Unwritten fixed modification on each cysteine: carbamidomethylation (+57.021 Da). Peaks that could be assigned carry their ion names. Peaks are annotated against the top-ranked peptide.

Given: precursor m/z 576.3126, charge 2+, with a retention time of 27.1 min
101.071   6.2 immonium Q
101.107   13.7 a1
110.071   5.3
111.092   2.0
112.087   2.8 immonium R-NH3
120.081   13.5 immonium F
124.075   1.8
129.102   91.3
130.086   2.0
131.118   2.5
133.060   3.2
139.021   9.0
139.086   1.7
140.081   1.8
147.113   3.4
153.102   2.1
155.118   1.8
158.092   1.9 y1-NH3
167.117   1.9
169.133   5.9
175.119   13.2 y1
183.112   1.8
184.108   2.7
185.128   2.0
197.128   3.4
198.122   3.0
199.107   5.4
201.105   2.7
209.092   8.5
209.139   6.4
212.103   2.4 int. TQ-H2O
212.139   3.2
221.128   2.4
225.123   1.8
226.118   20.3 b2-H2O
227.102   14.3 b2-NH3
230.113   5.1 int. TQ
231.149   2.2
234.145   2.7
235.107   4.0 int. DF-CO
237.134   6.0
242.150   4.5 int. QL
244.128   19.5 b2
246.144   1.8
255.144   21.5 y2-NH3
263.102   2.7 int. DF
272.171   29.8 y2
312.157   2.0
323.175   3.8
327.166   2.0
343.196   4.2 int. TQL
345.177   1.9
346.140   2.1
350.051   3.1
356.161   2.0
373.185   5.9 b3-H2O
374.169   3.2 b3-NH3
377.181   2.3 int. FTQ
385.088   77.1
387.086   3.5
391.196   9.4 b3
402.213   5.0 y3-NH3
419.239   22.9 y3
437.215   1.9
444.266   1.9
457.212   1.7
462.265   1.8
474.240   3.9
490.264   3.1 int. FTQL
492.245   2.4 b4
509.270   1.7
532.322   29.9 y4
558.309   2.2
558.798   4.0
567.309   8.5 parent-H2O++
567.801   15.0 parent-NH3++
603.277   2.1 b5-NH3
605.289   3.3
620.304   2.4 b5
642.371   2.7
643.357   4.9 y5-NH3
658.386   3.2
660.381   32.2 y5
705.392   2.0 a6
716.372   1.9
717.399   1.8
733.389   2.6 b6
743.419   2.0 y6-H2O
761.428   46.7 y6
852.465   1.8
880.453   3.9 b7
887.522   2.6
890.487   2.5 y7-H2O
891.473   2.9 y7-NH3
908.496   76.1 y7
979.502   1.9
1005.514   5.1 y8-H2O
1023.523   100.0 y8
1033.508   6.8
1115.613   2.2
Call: KDFTQLFPR
ID confidence: 99%
Calculated monoisotopic mass: 1150.6135 Da; Share of listed intensity explained: 63%; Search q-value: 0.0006; Source protein: Mitogen-activated protein kinase 13 (MAPK13, O15264); Residues: 268-276; Protein's organism: Homo sapiens; Observed mass: 1150.611 Da; Order not shown by the fragments: none

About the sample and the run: Source organism: Homo sapiens. Sample details: material: recombinant tau 0N4R protein; genotype: wild type tau; treatment: PKA then SAPK4 phosphorylation. Proteins were proteolysed with trypsin. Data were collected on Q Exactive.